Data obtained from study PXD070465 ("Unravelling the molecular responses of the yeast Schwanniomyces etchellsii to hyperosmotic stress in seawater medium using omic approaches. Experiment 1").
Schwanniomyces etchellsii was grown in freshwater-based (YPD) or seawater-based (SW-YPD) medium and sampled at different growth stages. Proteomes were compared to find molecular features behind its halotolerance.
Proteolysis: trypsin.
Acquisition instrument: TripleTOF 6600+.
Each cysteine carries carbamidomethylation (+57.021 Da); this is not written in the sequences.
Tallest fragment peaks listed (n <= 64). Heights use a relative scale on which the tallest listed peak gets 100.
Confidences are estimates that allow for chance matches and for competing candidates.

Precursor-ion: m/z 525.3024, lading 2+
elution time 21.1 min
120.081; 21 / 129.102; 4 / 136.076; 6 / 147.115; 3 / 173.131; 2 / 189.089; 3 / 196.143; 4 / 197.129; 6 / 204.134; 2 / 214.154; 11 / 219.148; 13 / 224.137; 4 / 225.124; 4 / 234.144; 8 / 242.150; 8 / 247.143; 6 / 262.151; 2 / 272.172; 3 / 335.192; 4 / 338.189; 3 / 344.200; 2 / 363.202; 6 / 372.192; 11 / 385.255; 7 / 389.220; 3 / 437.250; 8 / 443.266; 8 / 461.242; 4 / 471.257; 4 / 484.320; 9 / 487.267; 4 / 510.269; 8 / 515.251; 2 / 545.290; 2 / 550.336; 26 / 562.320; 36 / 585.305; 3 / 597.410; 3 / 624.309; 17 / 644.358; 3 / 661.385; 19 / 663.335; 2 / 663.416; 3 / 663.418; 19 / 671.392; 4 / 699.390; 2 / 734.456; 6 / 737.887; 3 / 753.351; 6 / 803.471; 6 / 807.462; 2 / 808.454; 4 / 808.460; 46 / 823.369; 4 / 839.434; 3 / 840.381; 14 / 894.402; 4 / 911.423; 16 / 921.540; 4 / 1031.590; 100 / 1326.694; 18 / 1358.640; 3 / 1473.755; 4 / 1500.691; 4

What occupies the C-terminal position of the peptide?
Lysine, symbol K.

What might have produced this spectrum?
QLFVNLTSK - 99%

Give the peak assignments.
m/z 562.32: y5
m/z 120.08: imm F
m/z 661.39: y6
m/z 214.15: a2
m/z 372.19: b3-NH3
m/z 234.14: y2
m/z 242.15: b2
m/z 129.10: y1-H2O
m/z 224.14: b2-H2O
m/z 335.19: y3
m/z 471.26: b4-NH3
m/z 808.45: y7
m/z 921.54: y8
m/z 225.12: b2-NH3
m/z 644.36: y6-NH3
m/z 147.12: y1
m/z 585.31: b5-NH3
m/z 389.22: b3
m/z 545.29: y5-NH3
Apparently also in the isolation window: HSIVLIASENFTSR [z=3] - y2 262.15, b4 437.25, y4 510.27, b5 550.34, y5 624.31, b6 663.42, b7 734.46, y6 753.35, y7 840.38, y8 911.42